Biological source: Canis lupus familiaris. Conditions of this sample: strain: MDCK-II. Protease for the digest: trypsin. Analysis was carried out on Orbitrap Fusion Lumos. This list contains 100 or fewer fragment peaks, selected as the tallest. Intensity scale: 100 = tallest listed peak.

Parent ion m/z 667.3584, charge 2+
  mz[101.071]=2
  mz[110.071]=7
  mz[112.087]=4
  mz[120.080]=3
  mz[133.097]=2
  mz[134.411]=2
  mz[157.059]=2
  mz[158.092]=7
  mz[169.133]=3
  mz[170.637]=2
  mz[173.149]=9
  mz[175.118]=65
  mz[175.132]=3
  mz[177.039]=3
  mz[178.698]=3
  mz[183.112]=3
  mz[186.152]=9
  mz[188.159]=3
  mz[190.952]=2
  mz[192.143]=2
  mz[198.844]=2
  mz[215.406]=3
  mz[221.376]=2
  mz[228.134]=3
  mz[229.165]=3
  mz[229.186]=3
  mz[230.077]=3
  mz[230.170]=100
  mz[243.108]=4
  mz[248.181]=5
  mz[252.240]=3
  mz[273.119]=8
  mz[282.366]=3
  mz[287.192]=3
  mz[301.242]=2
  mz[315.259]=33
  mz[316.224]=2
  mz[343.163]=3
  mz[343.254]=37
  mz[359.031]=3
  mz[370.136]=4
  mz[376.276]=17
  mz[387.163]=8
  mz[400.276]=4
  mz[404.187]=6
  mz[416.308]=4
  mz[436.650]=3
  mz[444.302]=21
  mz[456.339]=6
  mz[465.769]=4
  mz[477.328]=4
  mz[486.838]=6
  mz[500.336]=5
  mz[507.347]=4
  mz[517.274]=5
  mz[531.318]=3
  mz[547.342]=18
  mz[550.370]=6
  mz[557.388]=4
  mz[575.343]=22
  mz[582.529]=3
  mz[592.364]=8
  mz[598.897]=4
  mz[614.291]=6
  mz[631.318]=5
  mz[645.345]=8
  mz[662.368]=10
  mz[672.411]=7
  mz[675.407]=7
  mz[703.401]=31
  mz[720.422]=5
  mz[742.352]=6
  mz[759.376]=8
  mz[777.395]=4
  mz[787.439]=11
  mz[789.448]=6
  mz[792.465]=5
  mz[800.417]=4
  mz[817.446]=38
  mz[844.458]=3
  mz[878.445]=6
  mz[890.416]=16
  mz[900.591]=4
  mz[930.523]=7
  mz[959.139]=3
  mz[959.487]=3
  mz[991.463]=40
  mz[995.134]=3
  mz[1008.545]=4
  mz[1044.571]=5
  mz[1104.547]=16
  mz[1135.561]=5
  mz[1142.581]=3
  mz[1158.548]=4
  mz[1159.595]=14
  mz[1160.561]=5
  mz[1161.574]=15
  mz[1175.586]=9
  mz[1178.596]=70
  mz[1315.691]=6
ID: [+229.1629]-LTMQNLNDR, probability 50%; or [+229.1629]-ITMQNLNDR, probability 50%
I/L variants: identical fragment masses.
Precursor neutral mass: 1332.702 Da
Peaks accounted for (best match):
101.071: Imm-Q
112.087: Imm-R-NH3
158.092: y1-NH3+
175.118: y1+
228.134: int NL
230.077: int ND
230.170: whole tag
243.108: int QN
273.119: y2-NH3+
315.259: a1+
343.163: int LND
343.254: b1+
387.163: y3-NH3+
404.187: y3+
416.308: a2+
444.302: b2+
517.274: y4+
547.342: a3+
575.343: b3+
614.291: y5-NH3+
631.318: y5+
675.407: a4+
703.401: b4+
742.352: y6-NH3+
759.376: y6+
789.448: a5+
800.417: b5-NH3+
817.446: b5+
890.416: y7+
930.523: b6+
991.463: y8+
1044.571: b7+
1142.581: b8-NH3+
1159.595: b8+